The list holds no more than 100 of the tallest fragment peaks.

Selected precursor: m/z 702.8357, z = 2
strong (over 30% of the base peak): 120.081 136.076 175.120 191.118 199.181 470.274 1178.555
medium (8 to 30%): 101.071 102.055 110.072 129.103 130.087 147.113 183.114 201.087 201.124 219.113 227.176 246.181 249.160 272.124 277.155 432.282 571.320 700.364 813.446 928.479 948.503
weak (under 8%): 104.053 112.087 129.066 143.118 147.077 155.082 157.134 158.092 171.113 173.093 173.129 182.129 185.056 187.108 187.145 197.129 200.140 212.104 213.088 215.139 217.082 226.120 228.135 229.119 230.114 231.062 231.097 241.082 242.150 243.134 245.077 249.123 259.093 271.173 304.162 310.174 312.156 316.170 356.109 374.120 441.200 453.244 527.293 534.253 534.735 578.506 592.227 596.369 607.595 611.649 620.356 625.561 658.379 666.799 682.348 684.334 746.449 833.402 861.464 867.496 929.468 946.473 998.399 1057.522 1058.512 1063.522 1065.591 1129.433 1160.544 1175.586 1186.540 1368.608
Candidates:
  AFEEDIETPPTR: 99%
Chemical formula: C61H93N15O23; Calculated mass: 1403.6569 Da; Mass error: -0.0 ppm; Matched intensity: 30%; Cleavages seen: 8 of 11; Measured neutral mass: 1403.657 Da; Stretches of unproven order: A1-F2, P9-T11
Assignments: y1 (175.120); y4 (470.274); y5 (571.320); y6 (700.364); y7 (813.446); y8 (928.479); y9 (1057.522); b2 (219.113); b5 (592.227); y1-NH3 (158.092); y4-NH3 (453.244); y6-H2O (682.348); a2 (191.118); int EED-H2O (356.109); int EED (374.120); Imm-E (102.055); Imm-R-NH3 (112.087); Imm-F (120.081)

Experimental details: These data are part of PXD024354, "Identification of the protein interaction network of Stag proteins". Sample origin: Homo sapiens. Sample conditions: strain: HCT116 RAD21-mAID-mClover OsTIR1; material: chromatin-bound protein immunoprecipitate. Proteolysis was carried out with trypsin. Recorded on Q Exactive. Note that fragments of known charge are reported as if singly charged.